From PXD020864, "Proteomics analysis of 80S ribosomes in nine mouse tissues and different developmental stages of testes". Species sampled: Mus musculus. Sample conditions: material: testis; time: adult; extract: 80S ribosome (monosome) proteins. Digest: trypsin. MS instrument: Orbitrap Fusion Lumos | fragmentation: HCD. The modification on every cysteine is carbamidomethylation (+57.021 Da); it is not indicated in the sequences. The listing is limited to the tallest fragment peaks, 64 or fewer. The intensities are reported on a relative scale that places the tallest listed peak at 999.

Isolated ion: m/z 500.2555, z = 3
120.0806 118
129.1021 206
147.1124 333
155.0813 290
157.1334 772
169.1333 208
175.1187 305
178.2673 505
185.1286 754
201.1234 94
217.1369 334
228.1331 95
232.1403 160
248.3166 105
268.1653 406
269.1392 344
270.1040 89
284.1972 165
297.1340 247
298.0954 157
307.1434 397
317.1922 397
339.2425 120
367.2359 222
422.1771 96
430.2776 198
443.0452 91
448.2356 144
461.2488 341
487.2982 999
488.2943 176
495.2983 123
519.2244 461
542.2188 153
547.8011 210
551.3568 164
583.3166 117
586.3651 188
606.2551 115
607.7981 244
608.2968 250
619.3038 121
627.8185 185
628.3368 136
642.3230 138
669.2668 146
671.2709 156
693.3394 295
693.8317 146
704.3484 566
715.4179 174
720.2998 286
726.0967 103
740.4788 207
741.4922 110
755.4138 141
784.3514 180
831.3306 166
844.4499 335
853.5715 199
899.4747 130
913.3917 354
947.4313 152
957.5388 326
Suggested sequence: IMCHLEEVGLAAR
Posterior probability: 99%
Modifications: only the fixed ones
Calculated mass: 1497.7432 Da
Intensity explained: 30%
Bonds covered: 11 of 12
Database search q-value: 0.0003
From protein: Protein deacetylase HDAC6 (Hdac6, Q9Z2V5)
Protein's organism: Mus musculus
Measured neutral mass: 1497.745 Da
Order not fixed by the main ion series: none
Peak identities: 175.1187 y1, 217.1369 a2, 317.1922 y3, 430.2776 y4, 487.2982 y5, 542.2188 b4, 547.8011 y10^2, 586.3651 y6, 619.3038 y11-NH3^2, 627.8185 y11^2, 693.3394 y12^2, 715.4179 y7, 784.3514 b6, 844.4499 y8, 913.3917 b7, 957.5388 y9